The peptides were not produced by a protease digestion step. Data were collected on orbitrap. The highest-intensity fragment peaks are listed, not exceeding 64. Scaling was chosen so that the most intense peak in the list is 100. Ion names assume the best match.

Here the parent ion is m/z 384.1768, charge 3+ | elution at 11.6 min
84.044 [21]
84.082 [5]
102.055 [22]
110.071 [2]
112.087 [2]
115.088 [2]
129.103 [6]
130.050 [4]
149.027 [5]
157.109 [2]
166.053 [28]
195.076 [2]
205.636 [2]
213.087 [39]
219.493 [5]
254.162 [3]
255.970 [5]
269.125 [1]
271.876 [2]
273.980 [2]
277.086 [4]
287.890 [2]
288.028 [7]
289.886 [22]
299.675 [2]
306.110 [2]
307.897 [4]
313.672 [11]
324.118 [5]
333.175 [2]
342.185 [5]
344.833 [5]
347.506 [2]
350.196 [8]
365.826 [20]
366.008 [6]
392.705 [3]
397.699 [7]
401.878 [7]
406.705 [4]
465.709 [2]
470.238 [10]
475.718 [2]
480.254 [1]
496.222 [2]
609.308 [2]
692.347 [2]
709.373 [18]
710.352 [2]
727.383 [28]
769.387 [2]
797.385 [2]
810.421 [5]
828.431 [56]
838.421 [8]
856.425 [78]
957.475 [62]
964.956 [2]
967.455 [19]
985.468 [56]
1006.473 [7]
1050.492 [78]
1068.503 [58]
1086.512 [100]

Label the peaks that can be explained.
* 166.053 = y1
* 254.162 = b2
* 205.636 = b3²⁺
* 313.672 = b5²⁺
* 727.383 = b6
* 856.425 = b7
* 985.468 = b8
* 277.086 = y2-H2O
* 609.308 = b5-NH3
* 709.373 = b6-H2O
* 710.352 = b6-NH3
* 838.421 = b7-H2O
* 967.455 = b8-H2O
* 828.431 = a7
* 957.475 = a8
* 470.238 = internal PRSE
* 84.044 = Imm-E-H2O
* 102.055 = Imm-E
* 112.087 = Imm-R-NH3

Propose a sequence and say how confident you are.
RPRSETEEM(ox) (secure, 99%)

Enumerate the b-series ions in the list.
b2, b3, b5, b6, b7 and b8.

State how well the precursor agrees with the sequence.
Computed m/z 384.1768, giving +0.1 ppm error.

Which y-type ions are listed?
y1.

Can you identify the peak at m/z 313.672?
m/z 313.672, ion b5²⁺, the first 5 residues (RPRSE), charge 2+.